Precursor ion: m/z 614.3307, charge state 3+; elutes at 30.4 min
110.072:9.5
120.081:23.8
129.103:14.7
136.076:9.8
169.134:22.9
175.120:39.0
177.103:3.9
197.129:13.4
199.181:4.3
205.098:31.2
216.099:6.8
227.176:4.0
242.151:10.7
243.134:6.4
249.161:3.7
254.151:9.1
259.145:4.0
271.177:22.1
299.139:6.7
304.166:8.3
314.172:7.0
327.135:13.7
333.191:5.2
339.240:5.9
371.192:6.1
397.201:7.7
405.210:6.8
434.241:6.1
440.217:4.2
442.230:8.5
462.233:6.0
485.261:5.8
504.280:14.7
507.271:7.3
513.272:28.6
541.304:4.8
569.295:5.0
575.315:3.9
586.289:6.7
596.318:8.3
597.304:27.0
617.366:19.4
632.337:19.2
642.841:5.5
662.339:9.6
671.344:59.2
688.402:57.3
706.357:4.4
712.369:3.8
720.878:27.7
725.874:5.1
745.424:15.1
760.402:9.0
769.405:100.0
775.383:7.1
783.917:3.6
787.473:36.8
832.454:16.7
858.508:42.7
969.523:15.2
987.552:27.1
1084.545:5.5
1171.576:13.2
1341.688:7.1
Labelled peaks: 110.072 [imm(H)], 120.081 [imm(F)], 169.134 [int. VP-CO], 175.120 [y1], 177.103 [a2], 197.129 [int. VP], 205.098 [b2], 243.134 [int. LE], 254.151 [int. GVP], 304.166 [b3], 314.172 [int. LEA], 333.191 [y3], 462.233 [y4], 485.261 [y9++], 513.272 [y15+++], 569.295 [int. PVGLSD], 575.315 [y5], 586.289 [y11++], 596.318 [b12-H2O++], 632.337 [y6], 642.841 [y12++], 662.339 [y13-H2O++], 671.344 [y13++], 712.369 [y14-NH3++], 720.878 [y14++], 745.424 [y7], 760.402 [y15-H2O++], 769.405 [y15++], 832.454 [y8], 969.523 [y9], 1084.545 [y10], 1171.576 [y11], 1341.688 [y13]
Candidate sequences:
1. FGVPVGLSDHSLGLEASR	99%
Mods: none; Monoisotopic mass: 1839.9479 Da; Share of listed intensity explained: 58%
Apparently also in the isolation window: GALEAVAIVTER (2+), giving 242.151 [b3], 371.192 [b4], 405.210 [y3], 442.230 [b5], 504.280 [y4], 541.304 [b6], 617.366 [y5], 688.402 [y6], 787.473 [y7], 858.508 [y8], 987.552 [y9]

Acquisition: Organisms in this study: Nitratidesulfovibrio vulgaris str. Hildenborough and Methanococcus maripaludis S2. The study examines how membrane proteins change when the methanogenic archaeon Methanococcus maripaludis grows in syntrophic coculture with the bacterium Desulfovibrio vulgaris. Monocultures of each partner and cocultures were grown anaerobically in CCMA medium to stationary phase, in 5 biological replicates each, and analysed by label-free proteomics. Sample conditions: material: whole cells; medium: CCMA medium, anaerobic, 37 °C; time: stationary phase. Digestion of the proteins employed trypsin. The mass spectrometer used was Orbitrap Exploris 480, with HCD as the fragmentation method.